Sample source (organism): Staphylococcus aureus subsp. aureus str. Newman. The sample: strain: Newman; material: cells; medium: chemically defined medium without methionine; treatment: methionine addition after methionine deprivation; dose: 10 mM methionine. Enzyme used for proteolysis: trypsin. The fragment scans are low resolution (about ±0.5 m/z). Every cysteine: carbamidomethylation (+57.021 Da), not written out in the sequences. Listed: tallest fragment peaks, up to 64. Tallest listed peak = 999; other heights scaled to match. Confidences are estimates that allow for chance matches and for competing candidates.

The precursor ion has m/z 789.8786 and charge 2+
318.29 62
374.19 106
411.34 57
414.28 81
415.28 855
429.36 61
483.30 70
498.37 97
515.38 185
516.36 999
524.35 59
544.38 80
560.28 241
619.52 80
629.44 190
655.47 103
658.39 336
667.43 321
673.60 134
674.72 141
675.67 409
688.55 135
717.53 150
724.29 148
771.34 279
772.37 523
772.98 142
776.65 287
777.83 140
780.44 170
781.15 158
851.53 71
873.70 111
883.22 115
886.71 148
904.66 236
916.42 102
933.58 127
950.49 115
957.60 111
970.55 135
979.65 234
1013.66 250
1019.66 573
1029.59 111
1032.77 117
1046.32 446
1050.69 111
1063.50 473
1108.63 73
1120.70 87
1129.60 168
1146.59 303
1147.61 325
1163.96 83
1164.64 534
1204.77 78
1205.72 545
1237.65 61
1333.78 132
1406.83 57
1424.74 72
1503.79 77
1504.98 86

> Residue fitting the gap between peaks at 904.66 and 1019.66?
Observed difference: 115.00. Matching residue: aspartate (D). Residue mass: 115.03.

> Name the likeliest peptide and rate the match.
1) MNQWDQFLTPYK(+8) - confident

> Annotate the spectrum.
318.29 y2+
374.19 b3+
415.28 y3+
498.37 y4-H2O+
516.36 y4+
560.28 b4+
629.44 y5+
658.39 b5-NH3+ or y10-H2O++
667.43 y10++
776.65 y6+
777.83 y6+ isotope
781.15 precursor-H2O++
904.66 y7+
933.58 b7-NH3+
950.49 b7+
1019.66 y8+
1063.50 b8+
1146.59 b9-H2O+
1147.61 b9-NH3+
1164.64 b9+
1205.72 y9+
1333.78 y10+
1406.83 b11-H2O+
1424.74 b11+

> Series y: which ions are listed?
y2, y3, y4, y5, y6, y7, y8, y9 and y10.

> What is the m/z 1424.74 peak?
m/z 1424.74 is assigned as b11+, that is, the first 11 residues (MNQWDQFLTPY), charge 1+.